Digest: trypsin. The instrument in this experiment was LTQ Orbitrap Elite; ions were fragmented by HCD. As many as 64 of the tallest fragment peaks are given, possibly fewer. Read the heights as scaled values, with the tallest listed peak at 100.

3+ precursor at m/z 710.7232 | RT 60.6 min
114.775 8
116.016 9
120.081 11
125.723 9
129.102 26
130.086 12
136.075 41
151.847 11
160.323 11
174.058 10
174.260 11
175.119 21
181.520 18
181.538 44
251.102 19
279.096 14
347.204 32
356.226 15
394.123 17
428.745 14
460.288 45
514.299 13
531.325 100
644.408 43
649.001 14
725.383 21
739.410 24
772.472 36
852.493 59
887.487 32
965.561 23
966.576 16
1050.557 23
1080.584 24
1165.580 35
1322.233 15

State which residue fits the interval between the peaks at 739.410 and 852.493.
Between the peaks lies a gap of 113.083, matching leucine or isoleucine (L/I), for which the residue mass is 113.084.

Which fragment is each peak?
mz,ion
175.119,y1
347.204,y3
460.288,y4
531.325,y5
644.408,y6
772.472,y7
887.487,y8
1050.557,y9
1165.580,y10
356.226,b3
739.410,b7
852.493,b8
514.299,y5-NH3
251.102,int. DY-CO
279.096,int. DY
394.123,int. DYD
136.075,Y immonium

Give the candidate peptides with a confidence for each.
KLNPQTGLIDYDQLALTAR
Chance of being right: 0.99

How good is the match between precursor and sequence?
Computed m/z 710.7233, giving -0.1 ppm error.

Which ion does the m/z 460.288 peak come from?
The identity of the m/z 460.288 peak is y4: the last 4 residues (LTAR), charge 1+.